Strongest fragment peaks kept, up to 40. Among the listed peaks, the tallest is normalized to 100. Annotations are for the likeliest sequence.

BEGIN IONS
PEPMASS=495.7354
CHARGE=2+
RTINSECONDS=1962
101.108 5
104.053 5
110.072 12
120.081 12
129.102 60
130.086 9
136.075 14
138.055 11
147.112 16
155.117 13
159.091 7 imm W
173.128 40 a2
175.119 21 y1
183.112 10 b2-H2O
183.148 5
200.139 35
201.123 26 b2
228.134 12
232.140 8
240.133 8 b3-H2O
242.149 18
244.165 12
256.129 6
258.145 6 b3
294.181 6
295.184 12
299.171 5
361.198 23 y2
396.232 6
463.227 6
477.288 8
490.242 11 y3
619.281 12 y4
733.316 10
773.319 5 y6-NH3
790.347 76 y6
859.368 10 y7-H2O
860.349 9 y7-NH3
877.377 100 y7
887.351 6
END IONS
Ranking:
- LSGNEEWR - 0.99
Mods: none | Theoretical neutral mass: 989.4567 Da | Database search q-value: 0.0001 | Protein match: Transglutaminase-like domain-containing protein (AXG93_4542s1400, A0A176W0N9) | Position in protein: 466-473 | Taxon: Marchantia polymorpha | Observed mass: 989.456 Da | Stretches of unproven order: none

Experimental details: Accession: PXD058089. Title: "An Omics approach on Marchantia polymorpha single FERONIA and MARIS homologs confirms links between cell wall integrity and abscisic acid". Organism of origin: Marchantia polymorpha. Sample details: run type: fraction series; material: thallus with rhizoids; pooled conditions: Tak-1, Tak-2, Mpfer-1, Mpmri-1; extract: strong cation exchange fractionation; fraction: SCX fraction 8. Peptides were produced with trypsin as the protease. Recorded with HCD fragmentation (instrument: Q Exactive Plus).